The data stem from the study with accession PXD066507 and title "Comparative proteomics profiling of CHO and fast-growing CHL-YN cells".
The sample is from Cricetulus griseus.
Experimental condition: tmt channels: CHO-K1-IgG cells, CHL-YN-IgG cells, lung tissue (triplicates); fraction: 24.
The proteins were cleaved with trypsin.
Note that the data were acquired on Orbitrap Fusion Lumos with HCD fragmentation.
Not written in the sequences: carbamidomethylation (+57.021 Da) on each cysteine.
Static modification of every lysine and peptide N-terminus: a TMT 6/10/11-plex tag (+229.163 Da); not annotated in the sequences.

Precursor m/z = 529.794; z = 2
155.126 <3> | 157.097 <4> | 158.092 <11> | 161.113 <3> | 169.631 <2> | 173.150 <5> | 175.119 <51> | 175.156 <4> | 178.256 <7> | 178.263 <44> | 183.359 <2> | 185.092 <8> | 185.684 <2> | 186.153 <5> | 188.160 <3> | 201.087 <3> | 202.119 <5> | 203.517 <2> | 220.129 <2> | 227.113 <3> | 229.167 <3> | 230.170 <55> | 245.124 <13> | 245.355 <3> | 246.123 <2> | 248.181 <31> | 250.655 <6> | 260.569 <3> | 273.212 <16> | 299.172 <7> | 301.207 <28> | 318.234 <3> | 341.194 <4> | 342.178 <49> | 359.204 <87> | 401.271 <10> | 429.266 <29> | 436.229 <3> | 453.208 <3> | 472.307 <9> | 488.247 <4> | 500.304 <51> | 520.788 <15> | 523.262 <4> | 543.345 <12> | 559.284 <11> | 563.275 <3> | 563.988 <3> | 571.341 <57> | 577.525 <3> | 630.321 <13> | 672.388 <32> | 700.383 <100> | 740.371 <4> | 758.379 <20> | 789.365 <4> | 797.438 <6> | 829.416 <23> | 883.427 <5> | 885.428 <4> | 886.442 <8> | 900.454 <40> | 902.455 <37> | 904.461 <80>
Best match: AQAAEPSR (0.99)
PTMs: only the fixed ones
Intensity explained: 65%
Bonds covered: 7 of 7
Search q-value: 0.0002
Stretches of unproven order: none
Fragment matches: 175.119 = y1; 359.204 = y3; 488.247 = y4; 559.284 = y5; 630.321 = y6; 758.379 = y7; 301.207 = b1; 429.266 = b2; 500.304 = b3; 571.341 = b4; 700.383 = b5; 797.438 = b6; 158.092 = y1-17; 245.124 = y2-17; 341.194 = y3-18; 342.178 = y3-17; 740.371 = y7-18; 273.212 = a1; 401.271 = a2; 472.307 = a3; 543.345 = a4; 672.388 = a5; 520.788 = prec-18^2; 157.097 = int(PS-28); 185.092 = int(PS); 201.087 = int(AE); 230.170 = intact tag